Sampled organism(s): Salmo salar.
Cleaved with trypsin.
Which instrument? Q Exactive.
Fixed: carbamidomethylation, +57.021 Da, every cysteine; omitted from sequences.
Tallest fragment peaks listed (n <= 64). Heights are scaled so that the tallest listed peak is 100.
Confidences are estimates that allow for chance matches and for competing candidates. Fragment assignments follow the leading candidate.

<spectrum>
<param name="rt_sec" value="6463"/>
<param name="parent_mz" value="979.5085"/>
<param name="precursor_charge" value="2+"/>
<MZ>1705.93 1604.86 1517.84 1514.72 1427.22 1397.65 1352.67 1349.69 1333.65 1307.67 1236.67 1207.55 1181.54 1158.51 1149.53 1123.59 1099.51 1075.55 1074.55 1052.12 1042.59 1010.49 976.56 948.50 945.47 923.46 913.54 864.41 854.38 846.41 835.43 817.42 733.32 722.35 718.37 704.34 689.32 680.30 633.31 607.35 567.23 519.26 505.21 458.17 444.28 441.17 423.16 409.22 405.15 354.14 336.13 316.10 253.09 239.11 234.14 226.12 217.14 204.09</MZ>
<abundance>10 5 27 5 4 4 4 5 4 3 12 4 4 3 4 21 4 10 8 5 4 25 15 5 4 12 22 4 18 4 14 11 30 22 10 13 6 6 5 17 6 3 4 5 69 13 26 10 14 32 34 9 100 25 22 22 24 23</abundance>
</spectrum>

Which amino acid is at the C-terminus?
That is lysine (K).

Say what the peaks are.
ion	m/z
y2	234.14
internal HT	239.11
b2	253.09
b3-18	336.13
b3	354.14
b4-18	423.16
b4	441.17
y4	444.28
y5	607.35
b6-18	633.31
b7-18	704.34
y6-17	718.37
b7	722.35
b8-18	817.42
b8	835.43
y8	923.46
b9	948.50
y9	1010.49
b11-18	1074.55
b11-18 iso1	1075.55
y10	1123.59
y11	1236.67
b13-18	1333.65
b14	1514.72
y14	1517.84
y15	1604.86
y16	1705.93

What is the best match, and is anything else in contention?
1. DHTSPLAIISGMQYPLSK | very strong

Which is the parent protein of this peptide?
Apolipoprotein B-100 (LOC106571178, A0A1S3M854), residues 209 to 226.

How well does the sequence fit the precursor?
Taking 979.5062 as the calculated m/z, the error equals +2.3 ppm.